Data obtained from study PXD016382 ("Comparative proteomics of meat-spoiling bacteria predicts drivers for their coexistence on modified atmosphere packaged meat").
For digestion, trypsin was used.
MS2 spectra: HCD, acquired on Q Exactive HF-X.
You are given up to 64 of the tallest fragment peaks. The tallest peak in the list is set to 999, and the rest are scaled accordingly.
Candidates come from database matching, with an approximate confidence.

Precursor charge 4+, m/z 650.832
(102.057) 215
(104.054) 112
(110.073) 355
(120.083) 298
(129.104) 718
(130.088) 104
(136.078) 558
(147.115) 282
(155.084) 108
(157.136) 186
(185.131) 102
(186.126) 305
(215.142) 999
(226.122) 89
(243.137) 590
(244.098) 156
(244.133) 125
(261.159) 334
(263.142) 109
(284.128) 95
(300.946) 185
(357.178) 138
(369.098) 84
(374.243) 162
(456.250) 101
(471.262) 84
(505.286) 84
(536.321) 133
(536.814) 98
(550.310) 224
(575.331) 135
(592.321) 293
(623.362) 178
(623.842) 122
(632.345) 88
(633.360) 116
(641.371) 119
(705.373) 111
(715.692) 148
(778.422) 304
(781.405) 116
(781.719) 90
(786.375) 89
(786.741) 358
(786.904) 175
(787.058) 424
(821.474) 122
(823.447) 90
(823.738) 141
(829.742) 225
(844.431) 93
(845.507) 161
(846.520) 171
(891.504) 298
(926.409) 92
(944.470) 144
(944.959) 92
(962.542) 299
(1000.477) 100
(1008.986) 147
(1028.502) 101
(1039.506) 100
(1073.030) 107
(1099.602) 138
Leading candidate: LENVKEAEDYYFHALSVSMLNK
Est. probability: 0.99
Monoisotopic mass: 2599.2628 Da
Matched intensity: 70%
Backbone bonds with an ion: 19 of 21
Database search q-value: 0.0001
Observed mass: 2599.299 Da
Peak labels:
a2	215.14
y1-H2O	129.10
b2	243.14
immonium Y	136.08
immonium H	110.07
y2	261.16
y7	778.42
y9	962.54
y8	891.50
immonium F	120.08
y5	592.32
y1	147.12
y21 3+	829.74
y10 2+	550.31
immonium E	102.06
int. AL-CO	157.14
y13 2+	786.90
y3	374.24
int. EN	244.10
y18 3+	715.69
y17 2+	1008.99
y16 2+	944.47
y10	1099.60
b3	357.18
y2-NH3	244.13
y11 2+	623.84
immonium M	104.05
y12 2+	705.37
y18 2+	1073.03
y1-NH3	130.09
int. AL	185.13
b9	1028.50
b4	456.25
y17-NH3 2+	1000.48
b18-H2O 2+	1039.51
y14 2+	844.43
int. ENVK	471.26
y4	505.29